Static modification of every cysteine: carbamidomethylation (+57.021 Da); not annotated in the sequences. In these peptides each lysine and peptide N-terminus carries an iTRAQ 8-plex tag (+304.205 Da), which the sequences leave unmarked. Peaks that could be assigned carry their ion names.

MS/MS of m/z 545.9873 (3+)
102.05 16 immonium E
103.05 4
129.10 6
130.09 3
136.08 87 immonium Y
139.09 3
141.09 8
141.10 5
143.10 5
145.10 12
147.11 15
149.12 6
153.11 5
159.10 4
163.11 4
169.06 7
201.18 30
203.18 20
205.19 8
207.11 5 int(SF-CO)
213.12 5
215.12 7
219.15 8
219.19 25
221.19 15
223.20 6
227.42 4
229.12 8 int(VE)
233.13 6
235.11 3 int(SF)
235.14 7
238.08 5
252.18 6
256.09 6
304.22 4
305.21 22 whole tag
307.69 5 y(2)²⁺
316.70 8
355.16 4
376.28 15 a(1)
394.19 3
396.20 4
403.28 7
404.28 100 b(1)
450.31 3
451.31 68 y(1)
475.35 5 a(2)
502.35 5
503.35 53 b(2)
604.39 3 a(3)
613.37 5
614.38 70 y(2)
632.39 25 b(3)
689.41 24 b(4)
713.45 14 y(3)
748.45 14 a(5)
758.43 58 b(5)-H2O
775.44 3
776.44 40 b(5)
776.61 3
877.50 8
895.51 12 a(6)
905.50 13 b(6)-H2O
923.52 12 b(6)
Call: VVEGSFVYK
How sure: 99%
Mods: only the fixed ones
Molecular formula: C63[13C]14H122N16[15N]2O20
Monoisotopic mass: 1634.9493 Da
Error: -5.6 ppm
Bonds covered: 8 of 8
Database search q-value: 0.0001
Protein: Rab GDP dissociation inhibitor (GDI1, A0A452E7R8)
Neutral mass: 1634.940 Da

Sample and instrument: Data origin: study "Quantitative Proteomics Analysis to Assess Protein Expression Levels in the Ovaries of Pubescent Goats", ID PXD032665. The sample under study is from Capra hircus. Sample details: strain: Anhui white goat; material: ovary; itraq mix: prepubertal and pubertal ovaries. The digestion used trypsin. The instrument was Q Exactive HF.